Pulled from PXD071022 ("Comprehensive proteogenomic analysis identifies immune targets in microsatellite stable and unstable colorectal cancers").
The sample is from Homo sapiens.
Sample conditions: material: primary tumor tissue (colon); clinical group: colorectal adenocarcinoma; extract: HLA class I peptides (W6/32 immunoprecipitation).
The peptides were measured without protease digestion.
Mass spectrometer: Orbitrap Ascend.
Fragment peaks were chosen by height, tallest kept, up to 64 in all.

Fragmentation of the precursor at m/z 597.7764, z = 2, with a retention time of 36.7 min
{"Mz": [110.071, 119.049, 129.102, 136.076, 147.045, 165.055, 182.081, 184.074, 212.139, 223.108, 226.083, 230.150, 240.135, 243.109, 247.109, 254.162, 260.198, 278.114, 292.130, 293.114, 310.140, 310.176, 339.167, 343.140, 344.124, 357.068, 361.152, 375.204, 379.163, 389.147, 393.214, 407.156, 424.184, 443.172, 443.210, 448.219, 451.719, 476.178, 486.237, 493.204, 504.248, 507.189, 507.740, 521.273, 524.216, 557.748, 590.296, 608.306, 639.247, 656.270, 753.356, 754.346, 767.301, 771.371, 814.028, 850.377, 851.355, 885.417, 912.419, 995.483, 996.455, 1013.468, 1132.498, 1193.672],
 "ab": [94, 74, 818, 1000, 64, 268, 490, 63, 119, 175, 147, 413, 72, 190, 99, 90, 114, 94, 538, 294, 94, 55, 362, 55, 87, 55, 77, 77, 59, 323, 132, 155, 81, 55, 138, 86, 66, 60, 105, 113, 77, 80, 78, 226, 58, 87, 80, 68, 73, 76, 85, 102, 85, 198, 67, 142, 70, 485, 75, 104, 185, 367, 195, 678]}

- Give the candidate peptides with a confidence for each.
  TKYQSYNQY
Confidence: 0.99

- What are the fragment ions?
  136.076 [imm. Y]; 292.130 [y(2)-H2O]; 182.081 [y(1)]; 885.417 [b(7)]; 230.150 [b(2)]; 1013.468 [b(8)]; 293.114 [y(2)-NH3]; 521.273 [b(4)]; 771.371 [b(6)]; 243.109 [internal NQ]; 407.156 [y(3)-NH3]; 443.210 [b(7)(2+)]; 393.214 [b(3)]; 212.139 [b(2)-H2O]; 493.204 [internal QSYN]; 754.346 [b(6)-NH3]; 310.140 [y(2)]; 278.114 [internal YN]; 753.356 [b(6)-H2O]; 424.184 [y(3)]; 590.296 [b(5)-H2O]; 361.152 [internal YQS-H2O]; 504.248 [b(4)-NH3]; 375.204 [b(3)-H2O]; 656.270 [y(5)-H2O]; 608.306 [b(5)]; 379.163 [internal YQS]